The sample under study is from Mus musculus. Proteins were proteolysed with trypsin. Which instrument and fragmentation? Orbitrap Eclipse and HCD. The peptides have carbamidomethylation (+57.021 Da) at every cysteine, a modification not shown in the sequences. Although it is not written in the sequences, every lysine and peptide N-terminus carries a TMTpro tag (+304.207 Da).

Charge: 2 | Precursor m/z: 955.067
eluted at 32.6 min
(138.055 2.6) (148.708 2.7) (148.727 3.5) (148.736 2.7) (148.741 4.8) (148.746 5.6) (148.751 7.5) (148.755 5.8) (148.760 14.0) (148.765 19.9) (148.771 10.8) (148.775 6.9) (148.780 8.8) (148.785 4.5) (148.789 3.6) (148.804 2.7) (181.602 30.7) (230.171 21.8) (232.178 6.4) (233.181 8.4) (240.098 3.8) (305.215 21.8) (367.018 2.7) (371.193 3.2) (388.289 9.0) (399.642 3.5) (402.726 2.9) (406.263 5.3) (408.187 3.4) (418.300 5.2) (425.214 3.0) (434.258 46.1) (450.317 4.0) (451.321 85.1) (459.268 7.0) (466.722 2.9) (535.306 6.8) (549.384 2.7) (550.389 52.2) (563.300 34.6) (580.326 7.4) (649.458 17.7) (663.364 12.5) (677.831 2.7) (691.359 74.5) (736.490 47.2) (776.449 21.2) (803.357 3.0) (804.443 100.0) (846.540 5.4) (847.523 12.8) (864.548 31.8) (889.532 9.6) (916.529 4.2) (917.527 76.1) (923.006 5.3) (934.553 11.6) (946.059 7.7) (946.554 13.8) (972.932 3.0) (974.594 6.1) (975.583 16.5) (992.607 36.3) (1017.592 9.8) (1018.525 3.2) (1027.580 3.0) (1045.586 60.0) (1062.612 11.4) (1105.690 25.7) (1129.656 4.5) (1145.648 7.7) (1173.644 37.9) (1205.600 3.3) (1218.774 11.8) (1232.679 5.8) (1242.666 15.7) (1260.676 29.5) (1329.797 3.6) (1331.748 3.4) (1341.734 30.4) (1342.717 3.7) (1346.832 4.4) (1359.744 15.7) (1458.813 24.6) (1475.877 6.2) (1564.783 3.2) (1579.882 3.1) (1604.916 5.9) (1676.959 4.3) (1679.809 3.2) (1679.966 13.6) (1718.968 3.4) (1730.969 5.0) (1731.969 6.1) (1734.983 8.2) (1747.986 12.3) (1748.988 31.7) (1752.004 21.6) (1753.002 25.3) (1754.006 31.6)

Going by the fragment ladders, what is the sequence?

Precursor neutral mass is 1908.119 Da (m/z 955.067, charge state 2+).

The y series goes from the C-terminus, and its starting value is water plus a proton (19.018):
y1 451.321: +432.303 = K(+304.21)
y2 550.389: +99.068 = V
y3 649.458: +99.069 = V
y4 736.490: +87.032 = S
y5 864.548: +128.058 = Q
y6 992.607: +128.059 = Q
y7 1105.690: +113.083 = L/I
y8 1218.774: +113.084 = L/I
y9 1346.832: +128.058 = Q
y10 1475.877: +129.045 = E
From the final y ion to the whole peptide (MH+): 433.25 = E with the terminal +304.21

In the b series, reading runs from the N-terminus and begins at a proton (1.007):
b1 434.258: +433.251 = E with the terminal +304.21
b2 563.300: +129.042 = E
b3 691.359: +128.059 = Q
b4 804.443: +113.084 = L/I
b5 917.527: +113.084 = L/I
b6 1045.586: +128.059 = Q
b7 1173.644: +128.058 = Q
b8 1260.676: +87.032 = S
b9 1359.744: +99.068 = V
b10 1458.813: +99.069 = V
Mass difference, last b ion to MH+ minus H2O: 432.30 = K(+304.21)

EEQLLQQSVVK is the matched peptide, and its calculated mass is 1908.118 Da. The mass differences alone cannot distinguish L from I.

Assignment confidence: secure, 99%
Peak labels:
cleaved tag	305.215
internal EQL	371.193
a1	406.263
b1	434.258
y1	451.321
a2	535.306
y2	550.389
b2	563.300
y3	649.458
a3	663.364
b3	691.359
y4	736.490
a4	776.449
b4	804.443
y5-H2O	846.540
y5-NH3	847.523
y5	864.548
a5	889.532
b5	917.527
prec-H2O++	946.059
prec-NH3++	946.554
y6-H2O	974.594
y6-NH3	975.583
y6	992.607
a6	1017.592
b6-H2O	1027.580
b6	1045.586
y7	1105.690
a7	1145.648
b7	1173.644
y8	1218.774
a8	1232.679
b8-H2O	1242.666
b8	1260.676
y9-NH3	1329.797
a9	1331.748
b9-H2O	1341.734
b9-NH3	1342.717
y9	1346.832
b9	1359.744
b10	1458.813
y10	1475.877